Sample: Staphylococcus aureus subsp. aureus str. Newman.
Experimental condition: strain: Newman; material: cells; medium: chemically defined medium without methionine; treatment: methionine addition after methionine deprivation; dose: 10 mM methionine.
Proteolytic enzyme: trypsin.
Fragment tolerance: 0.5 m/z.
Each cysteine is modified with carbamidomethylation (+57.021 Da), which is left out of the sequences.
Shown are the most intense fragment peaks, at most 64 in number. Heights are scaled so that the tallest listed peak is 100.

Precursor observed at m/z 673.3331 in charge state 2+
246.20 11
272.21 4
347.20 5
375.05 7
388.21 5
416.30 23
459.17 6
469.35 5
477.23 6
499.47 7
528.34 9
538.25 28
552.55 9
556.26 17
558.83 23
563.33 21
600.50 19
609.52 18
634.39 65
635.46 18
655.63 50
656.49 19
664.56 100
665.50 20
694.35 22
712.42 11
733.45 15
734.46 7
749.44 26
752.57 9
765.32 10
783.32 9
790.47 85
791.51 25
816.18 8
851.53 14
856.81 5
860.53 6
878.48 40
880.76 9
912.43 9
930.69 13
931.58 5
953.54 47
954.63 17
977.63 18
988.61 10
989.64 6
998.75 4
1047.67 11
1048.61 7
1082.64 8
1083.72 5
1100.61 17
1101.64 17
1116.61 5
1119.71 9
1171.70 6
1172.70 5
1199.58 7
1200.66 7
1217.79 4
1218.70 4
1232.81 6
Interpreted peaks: 246.20 y2 +AR; 416.30 y4 +GL; 563.33 y5 +M(ox); 634.39 y6 +A; 733.45 y7 +V; 790.47 y8 +G; 953.54 y9 +Y; 477.23 y9²⁺; 1116.61 y10 +Y; 558.83 y10²⁺; 609.52 y11²⁺ +T; 556.26 b5; 712.42 b7 +GV; 783.32 b8 +A; 1100.61 b11 +M(ox)GL; 1171.70 b12 +A; 1199.58 y11-H2O; 600.50 y11-H2O²⁺; 538.25 b5-H2O; 694.35 b7-H2O; 765.32 b8-H2O; 912.43 b9-H2O; 1082.64 b11-H2O; 528.34 a5; 664.56 parent-H2O²⁺; 635.46 y6 isotope; 734.46 y7 isotope; 791.51 y8 isotope; 954.63 y9 isotope; 1083.72 b11-H2O isotope; 1172.70 b12 isotope
Top hit: GATYYGVAM(ox)GLAR
Estimated probability: 99%
Mods: oxidation on M9
Calculated monoisotopic mass: 1344.6496 Da
Precursor mass error: +1.5 ppm
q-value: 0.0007
Protein match: L-lactate dehydrogenase 1 (ldh1, A6QDL6)
Residues: 230-242
Taxon: Staphylococcus aureus
Observed mass: 1344.652 Da